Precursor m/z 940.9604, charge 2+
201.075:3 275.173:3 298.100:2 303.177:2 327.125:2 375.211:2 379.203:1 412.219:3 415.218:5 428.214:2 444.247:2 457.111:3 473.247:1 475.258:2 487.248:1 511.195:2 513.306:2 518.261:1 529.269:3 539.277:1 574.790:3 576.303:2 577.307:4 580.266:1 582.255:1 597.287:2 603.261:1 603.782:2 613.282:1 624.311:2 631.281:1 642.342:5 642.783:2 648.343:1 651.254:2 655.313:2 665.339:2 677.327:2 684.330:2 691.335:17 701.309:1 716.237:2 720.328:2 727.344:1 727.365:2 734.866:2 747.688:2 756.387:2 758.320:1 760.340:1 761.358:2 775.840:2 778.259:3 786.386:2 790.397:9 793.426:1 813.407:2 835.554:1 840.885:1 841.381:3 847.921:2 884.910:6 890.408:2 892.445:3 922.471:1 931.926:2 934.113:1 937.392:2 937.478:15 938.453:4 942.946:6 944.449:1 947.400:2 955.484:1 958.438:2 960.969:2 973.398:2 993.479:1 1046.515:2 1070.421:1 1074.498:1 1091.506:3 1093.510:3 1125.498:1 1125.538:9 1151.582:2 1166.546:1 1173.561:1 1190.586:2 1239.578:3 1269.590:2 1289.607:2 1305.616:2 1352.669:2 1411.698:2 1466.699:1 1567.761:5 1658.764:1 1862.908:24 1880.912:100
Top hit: IAETGGLNGMFVDTTAQR
How sure: 0.99
Chemical formula: C79H129N23O28S
Calculated monoisotopic mass: 1879.9098 Da
Mass error: -1.9 ppm
Intensity explained: 53%
Bond coverage: 12 of 17
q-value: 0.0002
Protein: Bifunctional protein PutA (putA, A0A0H3C5Q1)
Organism: Caulobacter vibrioides
Observed mass: 1879.906 Da
Peptide ends: one end was not made by the enzyme
What each peak is:
303.18	y2
415.22	b4
475.26	y4
529.27	b6
576.30	y5
642.34	b7
691.34	y6
756.39	b8
790.40	y7
813.41	b9
937.48	y8
944.45	b10
1074.50	b11-NH3
1091.51	b11
1125.54	y10
1173.56	b12-NH3
1190.59	b12
1239.58	y11
1305.62	b13
1352.67	y12
1466.70	y14
1567.76	y15
1880.91	prec

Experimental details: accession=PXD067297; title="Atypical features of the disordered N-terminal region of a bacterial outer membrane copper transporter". The specimen is from Caulobacter vibrioides NA1000. Experimental condition: strain: NA1000; medium: PYE. Cleaved with trypsin. The instrument in this experiment was timsTOF Pro.